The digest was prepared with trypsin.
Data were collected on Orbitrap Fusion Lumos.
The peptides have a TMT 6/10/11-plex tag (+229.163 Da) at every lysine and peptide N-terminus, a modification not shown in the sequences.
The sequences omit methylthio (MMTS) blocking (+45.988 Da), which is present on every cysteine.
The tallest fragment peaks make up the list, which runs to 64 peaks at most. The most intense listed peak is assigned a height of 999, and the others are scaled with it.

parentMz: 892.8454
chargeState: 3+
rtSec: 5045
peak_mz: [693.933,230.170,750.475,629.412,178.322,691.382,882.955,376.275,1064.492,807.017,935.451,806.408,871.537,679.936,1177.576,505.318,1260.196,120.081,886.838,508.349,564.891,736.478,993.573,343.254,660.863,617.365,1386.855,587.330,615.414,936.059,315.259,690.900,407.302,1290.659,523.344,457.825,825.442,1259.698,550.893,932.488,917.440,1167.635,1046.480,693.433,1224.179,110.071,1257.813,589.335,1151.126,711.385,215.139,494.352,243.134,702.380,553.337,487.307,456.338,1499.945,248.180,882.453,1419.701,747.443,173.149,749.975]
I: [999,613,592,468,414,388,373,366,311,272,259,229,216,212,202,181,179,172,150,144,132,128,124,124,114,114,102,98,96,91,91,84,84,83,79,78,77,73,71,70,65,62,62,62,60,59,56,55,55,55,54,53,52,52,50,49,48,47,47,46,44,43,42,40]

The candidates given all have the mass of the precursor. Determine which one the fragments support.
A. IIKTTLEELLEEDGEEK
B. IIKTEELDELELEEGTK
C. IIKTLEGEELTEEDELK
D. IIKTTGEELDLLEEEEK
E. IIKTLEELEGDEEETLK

A, which is IIKTTLEELLEEDGEEK. Matched b and y ions stand at 27 for A, 7 for B, 7 for C, 9 for D and 7 for E.

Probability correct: 0.99
Fragment annotation: 215.139 -> int(TL) | 230.170 -> cleaved tag | 243.134 -> int(LE) | 315.259 -> a_1 | 343.254 -> b_1 | 376.275 -> y_1 | 407.302 -> b_3^2 | 456.338 -> b_2 | 457.825 -> b_4^2 | 487.307 -> y_2-H2O | 505.318 -> y_2 | 508.349 -> b_5^2 | 564.891 -> b_6^2 | 629.412 -> b_7^2 | 691.382 -> y_4 | 693.933 -> b_8^2 | 750.475 -> b_9^2 | 806.408 -> y_5 | 807.017 -> b_10^2 | 871.537 -> b_11^2 | 886.838 -> prec-H2O^3 | 917.440 -> y_6-H2O | 935.451 -> y_6 | 936.059 -> b_12^2 | 993.573 -> b_13^2 | 1046.480 -> y_7-H2O | 1064.492 -> y_7 | 1151.126 -> b_16^2 | 1167.635 -> y_16^2 | 1177.576 -> y_8 | 1257.813 -> b_7 | 1290.659 -> y_9 | 1386.855 -> b_8 | 1419.701 -> y_10 | 1499.945 -> b_9